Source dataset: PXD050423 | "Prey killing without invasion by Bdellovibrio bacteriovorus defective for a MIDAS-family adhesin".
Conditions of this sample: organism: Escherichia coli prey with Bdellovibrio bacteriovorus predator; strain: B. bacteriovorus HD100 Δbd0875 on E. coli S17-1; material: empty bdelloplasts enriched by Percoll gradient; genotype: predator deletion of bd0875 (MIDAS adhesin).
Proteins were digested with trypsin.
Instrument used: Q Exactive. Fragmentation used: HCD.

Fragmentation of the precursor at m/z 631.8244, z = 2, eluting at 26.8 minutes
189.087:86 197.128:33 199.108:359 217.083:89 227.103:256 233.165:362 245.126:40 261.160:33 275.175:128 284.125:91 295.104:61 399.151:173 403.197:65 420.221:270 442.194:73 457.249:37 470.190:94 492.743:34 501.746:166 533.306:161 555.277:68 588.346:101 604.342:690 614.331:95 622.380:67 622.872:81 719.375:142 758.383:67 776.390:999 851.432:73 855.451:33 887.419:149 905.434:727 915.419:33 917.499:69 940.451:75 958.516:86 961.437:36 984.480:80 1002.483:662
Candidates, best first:
- FLPEGDAISASR, 99%
Formula: C55H87N15O19
Calculated monoisotopic mass: 1261.6303 Da
Error: +3.2 ppm
Explained intensity: 81%
Cleavages seen: 7 of 11
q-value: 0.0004
Precursor neutral mass: 1261.634 Da
Specificity: one end was not made by the enzyme
Residues whose order the peaks leave open: F1-L2, S9-R12
Peak assignments: y4 (420.22) | y5 (533.31) | y6 (604.34) | y7 (719.38) | y8 (776.39) | y9 (905.43) | y10 (1002.48) | y10++ (501.75) | b2 (261.16) | y2-NH3 (245.13) | y4-NH3 (403.20) | y8-H2O (758.38) | y9-H2O (887.42) | y10-H2O (984.48) | y10-H2O++ (492.74) | a2 (233.17) | internal PE-CO (199.11) | internal PE (227.10) | internal PEG (284.13) | internal PEGD (399.15) | internal PEGDA (470.19)